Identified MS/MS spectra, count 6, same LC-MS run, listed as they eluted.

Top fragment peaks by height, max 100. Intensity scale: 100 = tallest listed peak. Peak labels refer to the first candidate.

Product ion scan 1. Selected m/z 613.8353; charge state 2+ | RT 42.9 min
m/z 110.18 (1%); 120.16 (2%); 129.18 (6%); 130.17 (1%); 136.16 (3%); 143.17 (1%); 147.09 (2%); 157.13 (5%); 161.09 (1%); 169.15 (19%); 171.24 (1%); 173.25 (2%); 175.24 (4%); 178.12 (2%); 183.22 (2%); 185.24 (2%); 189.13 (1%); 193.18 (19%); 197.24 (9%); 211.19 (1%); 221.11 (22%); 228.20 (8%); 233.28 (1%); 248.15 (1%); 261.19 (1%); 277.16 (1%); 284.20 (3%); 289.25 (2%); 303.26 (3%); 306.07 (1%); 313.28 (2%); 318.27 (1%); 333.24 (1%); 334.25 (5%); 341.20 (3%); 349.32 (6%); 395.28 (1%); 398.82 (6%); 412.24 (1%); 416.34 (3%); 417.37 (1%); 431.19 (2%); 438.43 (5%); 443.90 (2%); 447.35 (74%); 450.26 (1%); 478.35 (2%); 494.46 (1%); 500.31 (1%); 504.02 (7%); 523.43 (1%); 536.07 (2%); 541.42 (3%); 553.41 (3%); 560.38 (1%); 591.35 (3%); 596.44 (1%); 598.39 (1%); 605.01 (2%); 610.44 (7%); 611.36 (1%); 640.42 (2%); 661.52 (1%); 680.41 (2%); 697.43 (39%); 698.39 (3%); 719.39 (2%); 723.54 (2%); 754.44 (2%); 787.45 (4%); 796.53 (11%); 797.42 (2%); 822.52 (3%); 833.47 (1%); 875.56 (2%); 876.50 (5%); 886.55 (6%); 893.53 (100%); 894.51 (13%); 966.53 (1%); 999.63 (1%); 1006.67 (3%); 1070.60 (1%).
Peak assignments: 175.24 [y1 +R], 303.26 [y2 +Q], 416.34 [y3 +L], 553.41 [y4 +H], 610.44 [y5 +G], 697.43 [y6 +S], 349.32 [y6²⁺], 796.53 [y7 +V], 398.82 [y7²⁺], 893.53 [y8 +P], 447.35 [y8²⁺], 1006.67 [y9 +I], 504.02 [y9²⁺], 221.11 [b2 +GY], 334.25 [b3 +I], 157.13 [y1-H2O], 876.50 [y8-NH3], 193.18 [a2], 605.01 [prec-H2O²⁺], 136.16 [imm(Y)], 417.37 [y3 iso1], 611.36 [y5 iso1], 698.39 [y6 iso1], 797.42 [y7 iso1], 894.51 [y8 iso1]
Hits:
  GYIPVSGHLQR 0.99
Bond coverage: 9 of 10; Precursor neutral mass: 1225.656 Da

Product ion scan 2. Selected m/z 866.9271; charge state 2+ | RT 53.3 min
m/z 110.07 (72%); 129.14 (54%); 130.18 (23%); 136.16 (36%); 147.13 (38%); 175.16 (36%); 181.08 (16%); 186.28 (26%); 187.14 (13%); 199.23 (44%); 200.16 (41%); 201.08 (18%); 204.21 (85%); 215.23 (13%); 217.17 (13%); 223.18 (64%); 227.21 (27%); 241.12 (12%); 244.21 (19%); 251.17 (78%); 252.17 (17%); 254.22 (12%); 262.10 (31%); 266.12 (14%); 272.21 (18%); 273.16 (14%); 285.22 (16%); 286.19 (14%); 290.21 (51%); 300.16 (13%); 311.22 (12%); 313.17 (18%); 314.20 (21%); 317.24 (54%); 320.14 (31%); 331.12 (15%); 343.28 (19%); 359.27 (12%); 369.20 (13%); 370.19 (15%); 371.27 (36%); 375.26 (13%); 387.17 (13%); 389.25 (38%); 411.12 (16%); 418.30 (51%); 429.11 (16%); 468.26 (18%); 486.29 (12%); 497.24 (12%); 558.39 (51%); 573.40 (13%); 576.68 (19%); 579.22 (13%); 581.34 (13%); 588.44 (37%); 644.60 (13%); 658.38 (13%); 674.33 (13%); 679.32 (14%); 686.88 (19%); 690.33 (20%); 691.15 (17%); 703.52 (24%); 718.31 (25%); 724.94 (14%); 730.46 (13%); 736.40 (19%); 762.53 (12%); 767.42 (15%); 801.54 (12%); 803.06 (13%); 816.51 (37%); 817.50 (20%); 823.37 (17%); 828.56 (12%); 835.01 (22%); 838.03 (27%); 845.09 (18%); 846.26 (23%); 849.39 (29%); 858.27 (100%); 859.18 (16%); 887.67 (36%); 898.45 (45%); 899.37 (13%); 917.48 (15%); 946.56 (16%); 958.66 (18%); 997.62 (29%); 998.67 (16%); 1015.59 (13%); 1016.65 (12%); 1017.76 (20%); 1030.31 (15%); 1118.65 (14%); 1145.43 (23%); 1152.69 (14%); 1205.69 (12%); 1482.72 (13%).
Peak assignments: 204.21 [y2 +GK], 317.24 [y3 +L], 418.30 [y4 +T], 588.44 [y6 +GL], 703.52 [y7 +D], 816.51 [y8 +L], 887.67 [y9 +A], 1015.59 [y10 +Q], 1152.69 [y11 +H], 175.16 [b2 +SS], 581.34 [b5 +YEN], 718.31 [b6 +H], 846.26 [b7 +Q], 917.48 [b8 +A], 1145.43 [b10 +LD], 129.14 [y1-H2O], 997.62 [y10-H2O], 320.14 [b3-H2O], 690.33 [a6], 147.13 [y1 or a2], 858.27 [prec-H2O²⁺], 110.07 [imm(H)], 136.16 [imm(Y)], 817.50 [y8 iso1], 998.67 [y10-H2O iso1]
Hits:
  SSYENHQALDGLTLGK 0.99
Bond coverage: 10 of 15; Precursor neutral mass: 1731.840 Da

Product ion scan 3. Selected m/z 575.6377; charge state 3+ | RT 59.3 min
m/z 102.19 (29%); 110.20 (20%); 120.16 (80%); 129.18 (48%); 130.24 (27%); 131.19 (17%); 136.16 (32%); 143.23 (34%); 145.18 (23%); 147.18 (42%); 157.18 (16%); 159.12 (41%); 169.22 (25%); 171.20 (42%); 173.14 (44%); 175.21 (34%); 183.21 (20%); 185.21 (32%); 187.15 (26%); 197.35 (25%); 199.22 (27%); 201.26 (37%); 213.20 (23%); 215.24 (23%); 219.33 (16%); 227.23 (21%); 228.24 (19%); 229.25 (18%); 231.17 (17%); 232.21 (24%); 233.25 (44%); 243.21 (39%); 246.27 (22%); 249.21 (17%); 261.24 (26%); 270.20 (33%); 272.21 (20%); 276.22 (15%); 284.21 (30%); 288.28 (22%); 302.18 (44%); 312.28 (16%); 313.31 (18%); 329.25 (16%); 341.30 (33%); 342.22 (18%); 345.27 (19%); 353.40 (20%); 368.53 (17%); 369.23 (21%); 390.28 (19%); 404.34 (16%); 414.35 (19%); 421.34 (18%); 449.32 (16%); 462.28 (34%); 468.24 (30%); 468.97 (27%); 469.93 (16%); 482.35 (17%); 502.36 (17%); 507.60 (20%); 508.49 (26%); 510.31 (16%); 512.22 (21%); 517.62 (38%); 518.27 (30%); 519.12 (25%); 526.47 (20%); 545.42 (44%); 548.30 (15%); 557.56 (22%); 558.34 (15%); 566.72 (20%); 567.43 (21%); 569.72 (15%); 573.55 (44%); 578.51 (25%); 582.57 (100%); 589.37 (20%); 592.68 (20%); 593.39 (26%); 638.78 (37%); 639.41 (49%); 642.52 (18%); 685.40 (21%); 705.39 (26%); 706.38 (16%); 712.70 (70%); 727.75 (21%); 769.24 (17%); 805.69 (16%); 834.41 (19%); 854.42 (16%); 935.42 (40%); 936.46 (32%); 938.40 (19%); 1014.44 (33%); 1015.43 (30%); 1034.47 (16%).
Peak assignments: 147.18 [y1 +K], 246.27 [y2 +V], 345.27 [y3 +V], 173.14 [y3²⁺], 482.35 [y4 +H], 854.42 [y7 +DEQ], 1014.44 [y8 +C(+57.02)], 557.56 [y9²⁺ +V], 642.52 [y11²⁺ +VA], 727.75 [y13²⁺ +GL], 159.12 [b2 +TG], 272.21 [b3 +L], 329.25 [b4 +G], 129.18 [y1-H2O], 110.20 [imm(H)]
Hits:
  TGLGLVAVC(+57.02)DEQHVVK 0.99
Bond coverage: 11 of 15; Precursor neutral mass: 1723.891 Da

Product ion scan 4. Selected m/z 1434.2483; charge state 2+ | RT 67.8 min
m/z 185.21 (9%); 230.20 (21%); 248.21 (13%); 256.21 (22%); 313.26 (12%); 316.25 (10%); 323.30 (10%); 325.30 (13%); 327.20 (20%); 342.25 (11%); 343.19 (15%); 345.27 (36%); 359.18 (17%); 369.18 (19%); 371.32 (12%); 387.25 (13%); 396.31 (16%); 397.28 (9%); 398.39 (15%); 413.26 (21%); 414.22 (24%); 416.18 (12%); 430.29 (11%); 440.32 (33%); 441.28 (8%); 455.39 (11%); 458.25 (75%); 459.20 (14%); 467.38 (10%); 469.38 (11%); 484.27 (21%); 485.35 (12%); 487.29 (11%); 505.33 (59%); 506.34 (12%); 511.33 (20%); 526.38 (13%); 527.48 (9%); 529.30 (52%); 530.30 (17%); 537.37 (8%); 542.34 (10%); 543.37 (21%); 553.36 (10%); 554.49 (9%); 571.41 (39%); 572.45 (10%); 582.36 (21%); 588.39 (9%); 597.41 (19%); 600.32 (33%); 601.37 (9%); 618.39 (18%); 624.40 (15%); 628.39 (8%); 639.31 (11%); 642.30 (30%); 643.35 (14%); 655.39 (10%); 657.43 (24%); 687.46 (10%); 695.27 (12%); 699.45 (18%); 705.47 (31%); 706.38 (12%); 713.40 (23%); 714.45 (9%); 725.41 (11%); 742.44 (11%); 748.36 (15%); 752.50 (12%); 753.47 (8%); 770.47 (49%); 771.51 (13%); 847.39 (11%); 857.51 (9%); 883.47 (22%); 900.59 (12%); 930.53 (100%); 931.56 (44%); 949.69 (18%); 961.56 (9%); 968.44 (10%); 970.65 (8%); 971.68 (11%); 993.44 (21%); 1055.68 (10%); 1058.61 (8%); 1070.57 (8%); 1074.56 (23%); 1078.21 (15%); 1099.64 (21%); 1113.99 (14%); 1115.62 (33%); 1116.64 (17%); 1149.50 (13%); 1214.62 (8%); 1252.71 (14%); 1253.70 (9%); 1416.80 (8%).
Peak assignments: 248.21 [y2 +TK], 505.33 [y5 +GAE], 618.39 [y6 +I], 705.47 [y7 +S], 930.53 [y9 +PQ], 1058.61 [y10 +K], 1115.62 [y11 +G], 1252.71 [y12 +H], 857.51 [y16²⁺], 949.69 [y18²⁺ +PS], 1078.21 [y21²⁺ +GIS], 316.25 [b3 +LDS], 387.25 [b4 +A], 458.25 [b5 +A], 571.41 [b6 +L], 642.30 [b7 +A], 713.40 [b8 +A], 770.47 [b9 +G], 883.47 [b10 +I], 970.65 [b11 +S], 230.20 [y2-H2O], 487.29 [y5-H2O], 600.32 [y6-H2O], 369.18 [b4-H2O], 440.32 [b5-H2O], 553.36 [b6-H2O], 624.40 [b7-H2O], 752.50 [b9-H2O], 543.37 [a6], 742.44 [a9], 359.18 [a4 or y3-H2O], 430.29 [a5 or y4-H2O], 441.28 [b5-H2O iso1], 459.20 [b5 iso1], 506.34 [y5 iso1], 572.45 [b6 iso1], 643.35 [b7 iso1], 706.38 [y7 iso1], 714.45 [b8 iso1], 771.51 [b9 iso1], 931.56 [y9 iso1], 1116.64 [y11 iso1], 1253.70 [y12 iso1]
Hits:
  LDSAALAAGISPSYINAHGKPQSIGAETK 0.99
Bond coverage: 18 of 28; Precursor neutral mass: 2866.482 Da

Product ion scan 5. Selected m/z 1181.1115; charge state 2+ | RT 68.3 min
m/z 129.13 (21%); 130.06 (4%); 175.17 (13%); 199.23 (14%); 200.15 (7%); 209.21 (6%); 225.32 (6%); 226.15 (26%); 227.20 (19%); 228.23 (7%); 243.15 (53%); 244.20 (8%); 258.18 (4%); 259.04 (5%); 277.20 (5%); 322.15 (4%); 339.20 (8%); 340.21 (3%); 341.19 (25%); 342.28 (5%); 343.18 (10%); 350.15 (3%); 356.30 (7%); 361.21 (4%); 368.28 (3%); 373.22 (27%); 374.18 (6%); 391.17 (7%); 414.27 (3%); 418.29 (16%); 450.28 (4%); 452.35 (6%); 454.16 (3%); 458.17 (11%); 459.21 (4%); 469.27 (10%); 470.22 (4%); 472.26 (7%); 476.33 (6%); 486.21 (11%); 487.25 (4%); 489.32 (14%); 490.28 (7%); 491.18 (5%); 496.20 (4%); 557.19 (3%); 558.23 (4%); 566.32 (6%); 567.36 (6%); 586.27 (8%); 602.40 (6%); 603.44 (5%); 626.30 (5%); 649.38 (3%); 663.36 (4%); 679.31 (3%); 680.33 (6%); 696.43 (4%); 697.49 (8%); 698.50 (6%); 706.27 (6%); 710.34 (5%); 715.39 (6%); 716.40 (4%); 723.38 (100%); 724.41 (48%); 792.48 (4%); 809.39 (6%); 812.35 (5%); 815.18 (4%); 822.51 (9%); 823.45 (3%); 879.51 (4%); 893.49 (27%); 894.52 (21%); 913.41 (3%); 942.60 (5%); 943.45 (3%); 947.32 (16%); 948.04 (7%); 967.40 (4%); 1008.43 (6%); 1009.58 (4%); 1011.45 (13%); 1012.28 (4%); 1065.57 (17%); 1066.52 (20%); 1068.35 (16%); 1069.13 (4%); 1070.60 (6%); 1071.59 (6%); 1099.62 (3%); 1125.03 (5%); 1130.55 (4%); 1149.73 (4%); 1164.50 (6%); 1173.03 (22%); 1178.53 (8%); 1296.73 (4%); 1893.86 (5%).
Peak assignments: 175.17 [y1 +R], 361.21 [y3 +GE], 418.29 [y4 +G], 489.32 [y5 +A], 626.30 [y6 +H], 723.38 [y7 +P], 822.51 [y8 +V], 893.49 [y9 +A], 1008.43 [y10 +D], 1065.57 [y11 +G], 1178.53 [y12 +L], 947.32 [y18²⁺], 1011.45 [y19²⁺ +K], 1068.35 [y20²⁺ +N], 227.20 [b2 +IL], 341.19 [b3 +N], 469.27 [b4 +K], 566.32 [b5 +P], 697.49 [b6 +M], 942.60 [b8 +NM], 1070.60 [b9 +Q], 1296.73 [b11 +LL], 343.18 [y3-H2O], 472.26 [y5-NH3], 706.27 [y7-NH3], 209.21 [b2-H2O], 452.35 [b4-NH3], 680.33 [b6-NH3], 199.23 [a2], 1173.03 [prec-NH3²⁺], 470.22 [b4 iso1], 724.41 [y7 iso1], 823.45 [y8 iso1], 943.45 [b8 iso1], 1009.58 [y10 iso1]
Hits:
  ILNKPMNMQLLGDAVPHAGGER 0.99
Bond coverage: 18 of 21; Precursor neutral mass: 2360.208 Da

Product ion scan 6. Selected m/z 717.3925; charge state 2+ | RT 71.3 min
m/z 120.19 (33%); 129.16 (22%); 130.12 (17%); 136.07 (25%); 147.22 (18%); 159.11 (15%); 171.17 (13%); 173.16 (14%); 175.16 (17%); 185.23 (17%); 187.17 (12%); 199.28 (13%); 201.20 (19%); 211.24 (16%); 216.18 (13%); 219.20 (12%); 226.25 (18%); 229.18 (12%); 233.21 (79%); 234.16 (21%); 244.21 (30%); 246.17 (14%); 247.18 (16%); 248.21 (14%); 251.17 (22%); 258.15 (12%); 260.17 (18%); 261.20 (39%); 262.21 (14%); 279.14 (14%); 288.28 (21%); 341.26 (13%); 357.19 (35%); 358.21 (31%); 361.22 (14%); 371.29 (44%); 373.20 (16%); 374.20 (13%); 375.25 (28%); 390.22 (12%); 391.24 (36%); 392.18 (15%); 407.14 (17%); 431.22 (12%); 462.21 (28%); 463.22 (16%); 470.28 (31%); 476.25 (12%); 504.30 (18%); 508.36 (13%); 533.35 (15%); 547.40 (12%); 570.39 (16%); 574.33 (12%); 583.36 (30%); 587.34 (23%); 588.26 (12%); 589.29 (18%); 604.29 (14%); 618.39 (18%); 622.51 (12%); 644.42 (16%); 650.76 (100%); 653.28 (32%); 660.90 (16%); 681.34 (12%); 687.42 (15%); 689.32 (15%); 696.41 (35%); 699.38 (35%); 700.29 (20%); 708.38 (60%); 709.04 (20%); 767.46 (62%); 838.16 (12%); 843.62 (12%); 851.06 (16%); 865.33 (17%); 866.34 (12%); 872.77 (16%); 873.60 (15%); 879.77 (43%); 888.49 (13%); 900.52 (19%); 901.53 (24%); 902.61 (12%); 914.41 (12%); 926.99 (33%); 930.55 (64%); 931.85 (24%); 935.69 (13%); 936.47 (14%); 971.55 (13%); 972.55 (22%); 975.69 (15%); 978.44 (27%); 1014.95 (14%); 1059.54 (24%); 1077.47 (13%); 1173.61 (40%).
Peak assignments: 147.22 [y1 +K], 234.16 [y2 +S], 371.29 [y3 +H], 470.28 [y4 +V], 583.36 [y5 +L], 696.41 [y6 +L], 767.46 [y7 +A], 930.55 [y8 +Y], 1059.54 [y9 +E], 1173.61 [y10 +N], 587.34 [y10²⁺], 660.90 [y11²⁺ +F], 261.20 [b2 +LF], 375.25 [b3 +N], 504.30 [b4 +E], 216.18 [y2-H2O], 357.19 [b3-H2O], 233.21 [a2], 476.25 [a4], 708.38 [prec-H2O²⁺], 120.19 [imm(F)], 136.07 [imm(Y)]
Hits:
  LFNEYALLVHSK 0.99
Bond coverage: 11 of 11; Precursor neutral mass: 1432.770 Da

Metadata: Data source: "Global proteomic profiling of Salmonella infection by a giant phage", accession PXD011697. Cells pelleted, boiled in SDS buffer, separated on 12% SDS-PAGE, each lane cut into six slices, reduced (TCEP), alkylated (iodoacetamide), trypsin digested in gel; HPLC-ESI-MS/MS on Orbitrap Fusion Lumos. Sample conditions: organism: Salmonella enterica serovar Typhimurium; material: cells; medium: M9CA medium with glucose. Digested with trypsin. Measured on Orbitrap Fusion Lumos. Fragment tolerance: 0.5 m/z.